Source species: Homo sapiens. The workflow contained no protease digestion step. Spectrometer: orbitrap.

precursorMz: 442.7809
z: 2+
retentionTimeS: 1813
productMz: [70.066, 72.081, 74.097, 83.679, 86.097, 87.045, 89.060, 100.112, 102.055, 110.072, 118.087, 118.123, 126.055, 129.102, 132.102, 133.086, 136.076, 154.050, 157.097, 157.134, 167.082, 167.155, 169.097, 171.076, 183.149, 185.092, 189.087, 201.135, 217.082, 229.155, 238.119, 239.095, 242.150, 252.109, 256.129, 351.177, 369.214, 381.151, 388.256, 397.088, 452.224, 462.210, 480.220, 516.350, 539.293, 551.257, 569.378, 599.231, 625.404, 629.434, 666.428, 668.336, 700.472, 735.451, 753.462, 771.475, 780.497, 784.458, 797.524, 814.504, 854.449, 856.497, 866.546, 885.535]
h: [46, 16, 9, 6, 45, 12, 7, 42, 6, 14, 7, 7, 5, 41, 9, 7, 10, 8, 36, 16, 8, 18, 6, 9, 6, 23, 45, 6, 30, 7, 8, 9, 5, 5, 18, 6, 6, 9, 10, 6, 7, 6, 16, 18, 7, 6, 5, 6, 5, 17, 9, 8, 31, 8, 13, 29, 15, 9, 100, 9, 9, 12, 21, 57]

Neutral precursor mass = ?
883.547 Da, calculated as (m/z − 1.00728) × 2.

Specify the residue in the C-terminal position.
Leucine or isoleucine, L/I.

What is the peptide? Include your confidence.
SPAIKKQL
How sure: high

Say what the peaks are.
70.066: Imm-P
86.097: Imm-L/I
132.102: y1
157.097: a2
167.082: b2-H2O
169.097: internal-PA
185.092: b2
238.119: b3-H2O
242.150: y2-H2O
256.129: b3
369.214: b4
388.256: y3
516.350: y4
625.404: b6
629.434: y5
666.428: internal-PAIKKQ
700.472: y6
735.451: b7-H2O
753.462: b7
780.497: y7-NH3
797.524: y7